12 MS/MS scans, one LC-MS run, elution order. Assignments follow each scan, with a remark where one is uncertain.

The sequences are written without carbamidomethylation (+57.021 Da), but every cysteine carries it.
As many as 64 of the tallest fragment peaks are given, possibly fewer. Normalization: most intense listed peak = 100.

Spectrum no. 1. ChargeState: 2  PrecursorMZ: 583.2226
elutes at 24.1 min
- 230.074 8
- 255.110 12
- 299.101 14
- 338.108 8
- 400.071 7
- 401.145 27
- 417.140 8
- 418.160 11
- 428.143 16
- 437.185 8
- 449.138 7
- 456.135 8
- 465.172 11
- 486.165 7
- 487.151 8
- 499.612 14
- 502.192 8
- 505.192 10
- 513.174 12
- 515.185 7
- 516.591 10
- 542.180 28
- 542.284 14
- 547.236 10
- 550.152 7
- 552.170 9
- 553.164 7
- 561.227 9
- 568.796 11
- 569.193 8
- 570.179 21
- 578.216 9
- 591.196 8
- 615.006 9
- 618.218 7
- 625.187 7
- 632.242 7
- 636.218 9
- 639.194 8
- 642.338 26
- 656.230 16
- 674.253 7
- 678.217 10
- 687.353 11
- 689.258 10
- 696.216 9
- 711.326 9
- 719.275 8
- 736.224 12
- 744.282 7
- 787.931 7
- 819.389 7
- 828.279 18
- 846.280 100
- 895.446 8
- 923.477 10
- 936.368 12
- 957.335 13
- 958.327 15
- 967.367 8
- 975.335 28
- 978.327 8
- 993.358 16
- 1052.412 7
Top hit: NDGGGEGSGDFPG [probable]
Ion assignments:
- 936.368: y11
- 230.074: b2
- 401.145: b5
- 846.280: b10
- 993.358: b11
- 561.227: y6-H2O
- 569.193: b7-H2O
- 570.179: b7-NH3
- 656.230: b8-H2O
- 828.279: b10-H2O
- 975.335: b11-H2O

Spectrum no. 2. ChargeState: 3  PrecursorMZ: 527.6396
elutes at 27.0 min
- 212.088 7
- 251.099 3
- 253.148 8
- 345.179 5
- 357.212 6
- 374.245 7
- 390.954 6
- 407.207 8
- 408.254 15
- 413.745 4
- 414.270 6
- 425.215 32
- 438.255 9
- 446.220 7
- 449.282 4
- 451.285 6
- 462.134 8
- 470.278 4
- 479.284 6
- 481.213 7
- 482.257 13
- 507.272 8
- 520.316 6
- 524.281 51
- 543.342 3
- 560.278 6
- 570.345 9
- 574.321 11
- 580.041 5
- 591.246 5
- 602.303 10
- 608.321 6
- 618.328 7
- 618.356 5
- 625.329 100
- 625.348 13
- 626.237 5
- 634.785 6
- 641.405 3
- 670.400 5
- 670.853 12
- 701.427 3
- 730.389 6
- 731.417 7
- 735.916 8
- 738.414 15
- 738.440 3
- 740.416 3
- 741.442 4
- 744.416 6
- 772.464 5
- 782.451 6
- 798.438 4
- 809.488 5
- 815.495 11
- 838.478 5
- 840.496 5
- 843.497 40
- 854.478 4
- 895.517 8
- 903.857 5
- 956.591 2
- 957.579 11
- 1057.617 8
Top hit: IKDKTTGVITVYSR [probable]
Ion assignments:
- 425.215: y3
- 524.281: y4
- 625.329: y5
- 738.414: y6
- 357.212: b3
- 744.416: b7
- 843.497: b8
- 956.591: b9
- 1057.617: b10
- 407.207: y3-H2O
- 413.745: b8-NH3^2+
- 470.278: b9-NH3^2+
- 520.316: b10-H2O^2+
- 570.345: b11-NH3^2+
- 815.495: a8
- 345.179: int. DKT

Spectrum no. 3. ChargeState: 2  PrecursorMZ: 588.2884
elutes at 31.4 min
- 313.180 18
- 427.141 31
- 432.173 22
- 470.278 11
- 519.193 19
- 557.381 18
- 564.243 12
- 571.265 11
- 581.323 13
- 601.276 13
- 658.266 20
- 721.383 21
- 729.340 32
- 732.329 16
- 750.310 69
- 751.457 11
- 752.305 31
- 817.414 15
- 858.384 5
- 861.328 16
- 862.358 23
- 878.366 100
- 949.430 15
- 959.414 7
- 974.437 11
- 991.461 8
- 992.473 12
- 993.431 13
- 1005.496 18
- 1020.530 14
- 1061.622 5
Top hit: ALIQGEEMER [probable]
Ion assignments:
- 564.243: y4
- 750.310: y6
- 878.366: y7
- 991.461: y8
- 861.328: y7-NH3
- 974.437: y8-NH3

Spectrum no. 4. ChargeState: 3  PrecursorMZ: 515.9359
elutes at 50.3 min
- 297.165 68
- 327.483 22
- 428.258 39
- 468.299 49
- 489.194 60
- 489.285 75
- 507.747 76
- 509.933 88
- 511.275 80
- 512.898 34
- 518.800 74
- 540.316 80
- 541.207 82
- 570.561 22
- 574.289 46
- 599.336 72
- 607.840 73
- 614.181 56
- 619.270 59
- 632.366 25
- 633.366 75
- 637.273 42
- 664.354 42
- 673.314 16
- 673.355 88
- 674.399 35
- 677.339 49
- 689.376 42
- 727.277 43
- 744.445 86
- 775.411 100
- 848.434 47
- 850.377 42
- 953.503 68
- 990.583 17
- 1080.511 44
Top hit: EAMHSVFLYHAIK [probable]
Ion assignments:
- 468.299: y4
- 744.445: y6
- 990.583: y8
- 607.840: y10^2+
- 673.355: y11^2+
- 599.336: y10-NH3^2+
- 664.354: y11-H2O^2+
- 637.273: b6-H2O
- 509.933: parent-H2O^3+

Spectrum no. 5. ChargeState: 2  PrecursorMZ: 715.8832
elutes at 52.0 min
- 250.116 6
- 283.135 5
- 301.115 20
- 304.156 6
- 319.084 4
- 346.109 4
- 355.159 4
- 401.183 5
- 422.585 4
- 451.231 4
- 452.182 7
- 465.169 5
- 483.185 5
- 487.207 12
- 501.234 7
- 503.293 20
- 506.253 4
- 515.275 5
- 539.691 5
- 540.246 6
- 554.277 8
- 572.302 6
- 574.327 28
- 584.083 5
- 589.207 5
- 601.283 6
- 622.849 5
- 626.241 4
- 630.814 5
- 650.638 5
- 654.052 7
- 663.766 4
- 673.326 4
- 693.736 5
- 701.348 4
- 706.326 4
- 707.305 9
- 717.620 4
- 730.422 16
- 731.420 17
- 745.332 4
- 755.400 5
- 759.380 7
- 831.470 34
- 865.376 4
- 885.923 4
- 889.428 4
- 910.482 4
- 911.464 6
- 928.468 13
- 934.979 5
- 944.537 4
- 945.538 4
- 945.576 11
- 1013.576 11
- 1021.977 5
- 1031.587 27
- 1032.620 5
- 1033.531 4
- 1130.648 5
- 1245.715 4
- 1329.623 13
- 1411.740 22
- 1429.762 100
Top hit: M(ox)PIEITVGAIENK [probable]
Ion assignments:
- 574.327: y5
- 730.422: y7
- 831.470: y8
- 944.537: y9
- 701.348: b6
- 928.468: b9
- 910.482: b9-H2O
- 945.538: y9 isotope

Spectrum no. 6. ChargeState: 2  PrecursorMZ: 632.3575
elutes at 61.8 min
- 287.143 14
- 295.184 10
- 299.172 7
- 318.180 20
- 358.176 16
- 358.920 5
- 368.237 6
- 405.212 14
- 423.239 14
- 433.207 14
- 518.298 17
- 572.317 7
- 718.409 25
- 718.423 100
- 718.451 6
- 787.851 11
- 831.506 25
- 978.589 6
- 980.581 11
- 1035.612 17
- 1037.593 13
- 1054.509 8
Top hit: DLGFIPAKAGFK [probable]
Ion assignments:
- 718.423: y7
- 831.506: y8
- 978.589: y9
- 1035.612: y10
- 518.298: y10^2+
- 433.207: b4
- 405.212: y4-NH3
- 318.180: int. LGF
- 572.317: int. PAKAGF

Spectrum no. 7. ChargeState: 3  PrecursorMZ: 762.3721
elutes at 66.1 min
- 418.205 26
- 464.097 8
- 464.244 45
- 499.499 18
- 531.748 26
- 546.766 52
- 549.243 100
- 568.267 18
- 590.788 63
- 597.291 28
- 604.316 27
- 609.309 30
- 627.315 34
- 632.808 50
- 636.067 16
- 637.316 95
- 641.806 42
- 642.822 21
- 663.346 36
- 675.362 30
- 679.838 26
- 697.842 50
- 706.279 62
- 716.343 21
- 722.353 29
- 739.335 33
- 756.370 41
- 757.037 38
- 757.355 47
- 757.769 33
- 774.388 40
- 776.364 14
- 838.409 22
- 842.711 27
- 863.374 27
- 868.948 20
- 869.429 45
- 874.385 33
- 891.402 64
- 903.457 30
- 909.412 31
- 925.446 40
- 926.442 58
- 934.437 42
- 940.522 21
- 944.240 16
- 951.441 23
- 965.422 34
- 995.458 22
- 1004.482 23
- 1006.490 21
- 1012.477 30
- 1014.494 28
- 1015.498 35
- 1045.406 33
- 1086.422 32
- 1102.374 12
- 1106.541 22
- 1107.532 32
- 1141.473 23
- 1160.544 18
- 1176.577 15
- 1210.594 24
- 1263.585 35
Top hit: AYKDNFVSSPATIDNIMNER [secure]
Ion assignments:
- 418.205: y3
- 549.243: y4
- 776.364: y6
- 891.402: y7
- 1004.482: y8
- 1176.577: y10
- 637.316: y11^2+
- 1107.532: y19^2+
- 739.335: b6
- 838.409: b7
- 925.446: b8
- 1012.477: b9
- 590.788: b11^2+
- 697.842: b13^2+
- 934.437: b17^2+
- 874.385: y7-NH3
- 995.458: b9-NH3
- 1263.585: b12-H2O
- 632.808: b12-NH3^2+
- 756.370: parent-H2O^3+

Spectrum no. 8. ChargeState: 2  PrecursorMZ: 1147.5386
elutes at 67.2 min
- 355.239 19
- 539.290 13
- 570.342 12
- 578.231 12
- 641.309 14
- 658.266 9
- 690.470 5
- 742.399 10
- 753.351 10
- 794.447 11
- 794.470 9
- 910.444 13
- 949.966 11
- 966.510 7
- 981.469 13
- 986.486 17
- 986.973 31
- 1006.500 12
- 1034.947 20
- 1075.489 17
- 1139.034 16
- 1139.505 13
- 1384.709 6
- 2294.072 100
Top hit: LLQYYLDGGASVDEETYETK [uncertain]
Ion assignments:
- 641.309: y5
- 355.239: b3
- 794.447: b6
- 966.510: b8
- 1006.500: b9-NH3
- 1139.034: parent-NH3^2+
- 2294.072: parent

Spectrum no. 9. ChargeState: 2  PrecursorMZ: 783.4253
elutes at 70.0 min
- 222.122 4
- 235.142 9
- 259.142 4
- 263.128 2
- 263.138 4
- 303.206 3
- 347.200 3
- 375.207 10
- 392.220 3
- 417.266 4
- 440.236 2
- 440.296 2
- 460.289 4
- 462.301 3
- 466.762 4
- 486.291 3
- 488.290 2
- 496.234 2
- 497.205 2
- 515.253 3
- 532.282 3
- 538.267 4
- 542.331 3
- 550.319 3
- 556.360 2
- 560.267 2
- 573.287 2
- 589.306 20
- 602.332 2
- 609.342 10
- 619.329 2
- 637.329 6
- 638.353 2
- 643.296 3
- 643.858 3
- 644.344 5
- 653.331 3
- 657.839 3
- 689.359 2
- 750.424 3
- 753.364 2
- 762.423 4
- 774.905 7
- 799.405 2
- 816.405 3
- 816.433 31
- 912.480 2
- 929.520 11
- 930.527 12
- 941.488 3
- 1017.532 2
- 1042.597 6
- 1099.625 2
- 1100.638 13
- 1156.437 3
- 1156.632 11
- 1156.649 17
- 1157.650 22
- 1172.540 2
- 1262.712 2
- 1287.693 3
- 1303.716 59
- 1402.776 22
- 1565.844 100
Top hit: YVFGGLINLGDNKR [secure]
Ion assignments:
- 532.282: y4
- 589.306: y5
- 816.433: y7
- 929.520: y8
- 1042.597: y9
- 1099.625: y10
- 550.319: y10^2+
- 1156.649: y11
- 1303.716: y12
- 1402.776: y13
- 263.138: b2
- 637.329: b6
- 750.424: b7
- 515.253: y4-NH3
- 799.405: y7-NH3
- 912.480: y8-NH3
- 643.858: y12-NH3^2+
- 619.329: b6-H2O
- 1017.532: b10-NH3
- 235.142: a2
- 609.342: a6
- 774.905: parent-NH3^2+
- 1565.844: parent
- 930.527: y8 isotope
- 1157.650: y11 isotope

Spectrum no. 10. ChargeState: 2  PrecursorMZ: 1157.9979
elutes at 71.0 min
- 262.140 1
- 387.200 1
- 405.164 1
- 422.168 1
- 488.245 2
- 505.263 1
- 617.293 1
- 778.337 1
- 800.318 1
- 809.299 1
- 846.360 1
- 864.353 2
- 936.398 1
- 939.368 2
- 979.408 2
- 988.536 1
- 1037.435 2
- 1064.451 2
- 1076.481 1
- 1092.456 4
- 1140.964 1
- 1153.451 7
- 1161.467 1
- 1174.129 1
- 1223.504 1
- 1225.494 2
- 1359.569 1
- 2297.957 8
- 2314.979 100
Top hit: IGSETNDFDIADVCNEICDK [probable]
Ion assignments:
- 262.140: y2
- 422.168: y3
- 778.337: y6
- 1037.435: y8
- 1223.504: y10
- 979.408: b9
- 1092.456: y19-H2O^2+
- 846.360: b8-H2O
- 2314.979: parent

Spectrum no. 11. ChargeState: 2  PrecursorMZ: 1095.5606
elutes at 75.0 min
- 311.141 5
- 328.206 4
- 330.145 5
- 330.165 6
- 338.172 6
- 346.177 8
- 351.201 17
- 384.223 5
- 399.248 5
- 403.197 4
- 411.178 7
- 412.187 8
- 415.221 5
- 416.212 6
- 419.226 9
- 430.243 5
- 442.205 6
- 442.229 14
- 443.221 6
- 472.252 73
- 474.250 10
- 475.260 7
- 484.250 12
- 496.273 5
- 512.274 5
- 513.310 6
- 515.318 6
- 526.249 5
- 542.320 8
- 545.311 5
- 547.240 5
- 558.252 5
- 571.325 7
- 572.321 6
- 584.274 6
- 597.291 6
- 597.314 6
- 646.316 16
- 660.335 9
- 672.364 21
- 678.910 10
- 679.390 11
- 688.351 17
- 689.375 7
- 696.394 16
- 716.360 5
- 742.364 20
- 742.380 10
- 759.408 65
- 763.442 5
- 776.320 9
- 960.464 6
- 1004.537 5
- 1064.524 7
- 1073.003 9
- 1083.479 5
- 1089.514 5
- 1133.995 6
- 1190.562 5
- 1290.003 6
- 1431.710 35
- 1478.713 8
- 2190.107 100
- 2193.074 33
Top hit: INVDVFAPGEEIYATVPNNK [probable]
Ion assignments:
- 472.252: y4
- 571.325: y5
- 672.364: y6
- 1431.710: y13
- 716.360: y13^2+
- 442.229: b4
- 759.408: b7
- 742.380: b7-NH3
- 2190.107: parent
- 526.249: int. PGEEI

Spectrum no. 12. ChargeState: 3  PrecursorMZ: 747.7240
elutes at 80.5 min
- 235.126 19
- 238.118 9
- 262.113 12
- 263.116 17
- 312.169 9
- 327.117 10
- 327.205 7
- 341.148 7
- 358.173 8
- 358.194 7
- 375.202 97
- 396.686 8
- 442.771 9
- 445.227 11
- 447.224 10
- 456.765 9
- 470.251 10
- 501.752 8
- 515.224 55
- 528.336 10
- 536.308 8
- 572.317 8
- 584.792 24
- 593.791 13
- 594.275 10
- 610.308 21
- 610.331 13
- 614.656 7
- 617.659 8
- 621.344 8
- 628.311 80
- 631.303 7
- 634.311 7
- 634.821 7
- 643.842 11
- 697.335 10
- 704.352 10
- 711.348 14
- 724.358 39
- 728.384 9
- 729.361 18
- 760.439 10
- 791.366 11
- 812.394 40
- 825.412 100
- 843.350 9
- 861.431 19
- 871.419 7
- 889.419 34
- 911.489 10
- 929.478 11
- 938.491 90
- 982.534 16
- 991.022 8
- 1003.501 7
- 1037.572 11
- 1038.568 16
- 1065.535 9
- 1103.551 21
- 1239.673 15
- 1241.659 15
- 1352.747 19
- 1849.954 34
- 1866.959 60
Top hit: NFLPSCAVITTVLTNNTFTK [probable]
Ion assignments:
- 610.331: y5
- 724.358: y6
- 825.412: y7
- 938.491: y8
- 1037.572: y9
- 1239.673: y11
- 1352.747: y12
- 1866.959: y17
- 375.202: b3
- 889.419: b8
- 1103.551: b10
- 1849.954: y17-NH3
- 358.173: b3-NH3
- 871.419: b8-H2O
- 861.431: a8
- 515.224: int. PSCAV
- 628.311: int. PSCAVI

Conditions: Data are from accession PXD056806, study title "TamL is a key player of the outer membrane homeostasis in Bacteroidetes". The sample derives from Flavobacterium johnsoniae. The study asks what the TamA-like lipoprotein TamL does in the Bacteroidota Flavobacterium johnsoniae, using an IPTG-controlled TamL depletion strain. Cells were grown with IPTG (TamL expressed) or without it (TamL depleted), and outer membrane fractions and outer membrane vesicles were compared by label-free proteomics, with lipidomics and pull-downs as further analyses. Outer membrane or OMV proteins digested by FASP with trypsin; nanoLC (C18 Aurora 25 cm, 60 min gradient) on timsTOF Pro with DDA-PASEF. The sample: medium: CYE medium. The peptides result from digestion with trypsin. The instrument was timsTOF Pro.